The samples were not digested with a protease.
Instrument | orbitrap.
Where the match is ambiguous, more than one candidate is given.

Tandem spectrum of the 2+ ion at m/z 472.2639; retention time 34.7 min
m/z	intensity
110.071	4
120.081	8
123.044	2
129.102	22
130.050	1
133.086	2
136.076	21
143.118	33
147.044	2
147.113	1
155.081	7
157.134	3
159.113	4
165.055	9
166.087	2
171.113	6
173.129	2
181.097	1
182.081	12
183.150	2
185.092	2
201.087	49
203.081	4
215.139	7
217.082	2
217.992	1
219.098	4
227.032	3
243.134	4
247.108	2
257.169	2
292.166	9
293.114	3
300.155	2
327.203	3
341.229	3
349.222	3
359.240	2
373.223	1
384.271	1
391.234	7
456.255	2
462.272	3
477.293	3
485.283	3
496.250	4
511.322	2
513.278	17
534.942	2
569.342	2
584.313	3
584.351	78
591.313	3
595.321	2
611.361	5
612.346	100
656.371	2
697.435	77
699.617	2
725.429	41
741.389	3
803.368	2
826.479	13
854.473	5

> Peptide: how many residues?
Its length is 9 residues.

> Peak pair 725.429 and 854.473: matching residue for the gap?
The step is 129.044; glutamate (E) has residue mass 129.043 and matches it.

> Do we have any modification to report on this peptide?
Nope.

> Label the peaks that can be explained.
[(612.346, "b6"), (584.351, "a6"), (697.435, "a7"), (201.087, "y2-H2O"), (725.429, "b7"), (513.278, "b5"), (826.479, "a8"), (854.473, "b8"), (219.098, "y2"), (496.250, "b5-NH3"), (485.283, "a5"), (741.389, "y7-H2O"), (157.134, "a2"), (341.229, "b3"), (456.255, "b4"), (595.321, "b6-NH3")]

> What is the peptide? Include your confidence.
AIRDGVIEA, probability 0.99

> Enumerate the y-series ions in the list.
y2.

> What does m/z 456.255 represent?
The peak at m/z 456.255 belongs to b4, i.e. the first 4 residues (AIRD), charge 1+.

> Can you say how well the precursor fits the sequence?
Since the calculated m/z is 472.2640, the error works out to -0.2 ppm.

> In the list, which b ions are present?
b3, b4, b5, b6, b7 and b8.